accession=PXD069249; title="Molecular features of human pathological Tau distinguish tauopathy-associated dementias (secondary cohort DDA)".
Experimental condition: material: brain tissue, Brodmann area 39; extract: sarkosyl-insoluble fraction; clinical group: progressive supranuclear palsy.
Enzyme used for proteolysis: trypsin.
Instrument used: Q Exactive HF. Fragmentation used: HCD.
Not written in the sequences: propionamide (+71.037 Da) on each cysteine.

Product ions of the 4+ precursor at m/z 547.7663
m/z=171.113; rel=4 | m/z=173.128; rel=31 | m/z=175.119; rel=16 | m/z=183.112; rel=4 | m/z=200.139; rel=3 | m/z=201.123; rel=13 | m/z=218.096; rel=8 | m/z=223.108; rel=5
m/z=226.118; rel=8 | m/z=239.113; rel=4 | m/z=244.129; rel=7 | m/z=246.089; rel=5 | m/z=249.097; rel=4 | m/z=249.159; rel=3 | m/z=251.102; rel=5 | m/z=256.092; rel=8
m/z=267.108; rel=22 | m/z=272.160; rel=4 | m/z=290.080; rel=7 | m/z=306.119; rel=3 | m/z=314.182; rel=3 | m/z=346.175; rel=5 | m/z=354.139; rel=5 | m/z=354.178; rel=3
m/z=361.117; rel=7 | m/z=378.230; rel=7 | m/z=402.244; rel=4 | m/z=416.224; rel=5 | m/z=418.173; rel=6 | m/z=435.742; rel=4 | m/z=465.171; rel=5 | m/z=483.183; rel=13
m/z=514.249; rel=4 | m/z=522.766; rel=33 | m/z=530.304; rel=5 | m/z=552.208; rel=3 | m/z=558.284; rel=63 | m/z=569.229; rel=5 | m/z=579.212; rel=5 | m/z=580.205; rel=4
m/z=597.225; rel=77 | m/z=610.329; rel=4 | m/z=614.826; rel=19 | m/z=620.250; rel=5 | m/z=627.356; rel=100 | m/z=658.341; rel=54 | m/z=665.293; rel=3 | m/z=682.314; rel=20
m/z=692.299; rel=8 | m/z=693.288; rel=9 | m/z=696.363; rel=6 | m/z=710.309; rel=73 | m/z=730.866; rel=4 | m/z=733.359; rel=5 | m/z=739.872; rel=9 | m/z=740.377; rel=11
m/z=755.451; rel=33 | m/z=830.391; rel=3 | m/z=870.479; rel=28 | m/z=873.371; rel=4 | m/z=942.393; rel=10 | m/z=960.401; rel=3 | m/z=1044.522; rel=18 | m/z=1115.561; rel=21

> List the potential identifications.
HESENLYSIACDKPQQVR
P(correct): 0.99

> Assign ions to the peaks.
173.128: internal-SI-CO, 175.119: y1, 183.112: internal-SI-H2O, 201.123: internal-SI, 218.096: internal-AC-CO, 223.108: internal-YS-CO, 226.118: internal-PQ, 239.113: a2, 244.129: internal-DK, 246.089: internal-AC, 249.097: b2-H2O, 251.102: internal-YS, 267.108: b2, 272.160: internal-SIA, 290.080: internal-CD, 314.182: y5 2+, 354.139: b3, 354.178: internal-PQQ, 361.117: internal-ACD, 378.230: y6 2+, 402.244: y3, 418.173: internal-CDK, 435.742: y7 2+, 465.171: b4-H2O, 483.183: b4, 514.249: y8-NH3 2+, 522.766: y8 2+, 530.304: y4, 558.284: y9 2+, 569.229: a5, 579.212: b5-H2O, 580.205: b5-NH3, 597.225: b5, 610.329: y5-NH3, 614.826: y10 2+, 627.356: y5, 658.341: y11 2+, 682.314: a6, 692.299: b6-H2O, 693.288: b6-NH3, 710.309: b6, 730.866: y12-H2O 2+, 739.872: y12 2+, 740.377: y12 2+ isotope, 755.451: y6, 870.479: y7, 873.371: b7, 942.393: b8-H2O, 960.401: b8, 1044.522: y8, 1115.561: y9

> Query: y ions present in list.
y1, y3, y4, y5, y6, y7, y8, y9, y10, y11 and y12.

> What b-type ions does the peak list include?
b2, b3, b4, b5, b6, b7 and b8.